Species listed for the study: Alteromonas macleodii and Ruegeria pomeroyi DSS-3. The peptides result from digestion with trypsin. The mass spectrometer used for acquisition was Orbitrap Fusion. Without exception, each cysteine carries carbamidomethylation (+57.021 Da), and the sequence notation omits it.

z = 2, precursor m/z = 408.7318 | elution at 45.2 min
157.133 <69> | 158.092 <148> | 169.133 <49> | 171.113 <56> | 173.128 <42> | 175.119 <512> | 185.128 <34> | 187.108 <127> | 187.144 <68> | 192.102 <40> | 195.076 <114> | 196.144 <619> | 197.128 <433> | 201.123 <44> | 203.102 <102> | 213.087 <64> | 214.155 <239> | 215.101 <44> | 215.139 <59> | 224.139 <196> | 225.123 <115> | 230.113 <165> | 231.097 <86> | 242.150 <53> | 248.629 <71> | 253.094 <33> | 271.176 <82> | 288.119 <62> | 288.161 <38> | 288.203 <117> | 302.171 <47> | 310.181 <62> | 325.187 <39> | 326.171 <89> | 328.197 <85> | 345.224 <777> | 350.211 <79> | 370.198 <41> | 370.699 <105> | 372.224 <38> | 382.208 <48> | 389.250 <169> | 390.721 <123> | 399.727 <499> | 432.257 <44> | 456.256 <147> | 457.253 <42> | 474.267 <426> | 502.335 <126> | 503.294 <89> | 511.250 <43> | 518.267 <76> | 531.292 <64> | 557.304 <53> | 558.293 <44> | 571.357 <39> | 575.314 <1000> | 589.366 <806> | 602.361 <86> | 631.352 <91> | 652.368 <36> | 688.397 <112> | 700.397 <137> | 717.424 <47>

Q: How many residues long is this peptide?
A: 7 residues long.

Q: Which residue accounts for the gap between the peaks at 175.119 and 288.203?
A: The gap equals 113.084 and corresponds to leucine or isoleucine (L/I), which has a residue mass of 113.084.

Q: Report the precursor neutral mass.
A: From (m/z − 1.00728) × 2 we get 815.449 Da.

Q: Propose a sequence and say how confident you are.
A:
* QLTEGLR: 99%

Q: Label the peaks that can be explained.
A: 575.314 = y5+, 345.224 = y3+, 175.119 = y1+, 399.727 = prec-H2O++, 197.128 = int LT-H2O, 474.267 = y4+, 214.155 = a2+, 224.139 = b2-H2O+, 158.092 = y1-NH3+, 456.256 = y4-H2O+, 288.203 = y2+, 225.123 = b2-NH3+, 688.397 = y6+, 203.102 = int TE-CO, 326.171 = b3-NH3+, 231.097 = int TE, 328.197 = y3-NH3+, 271.176 = y2-NH3+, 187.144 = int LT-CO, 213.087 = int TE-H2O, 288.119 = int TEG, 215.139 = int LT, 171.113 = int GL, 242.150 = b2+, 557.304 = y5-H2O+, 558.293 = y5-NH3+, 511.250 = b5-H2O+, 325.187 = b3-H2O+, 288.161 = y5++

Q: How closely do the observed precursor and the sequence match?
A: The theoretical value, m/z 408.7323, yields a relative error of -1.3 ppm.

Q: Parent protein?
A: Glutathione import ATP-binding protein GsiA (SPO2813, Q5LPN5, Ruegeria pomeroyi), residues 120 to 126.

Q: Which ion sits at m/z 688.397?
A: That's y6+ at m/z 688.397, in other words the last 6 residues (LTEGLR), charge 1+.

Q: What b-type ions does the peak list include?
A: b2.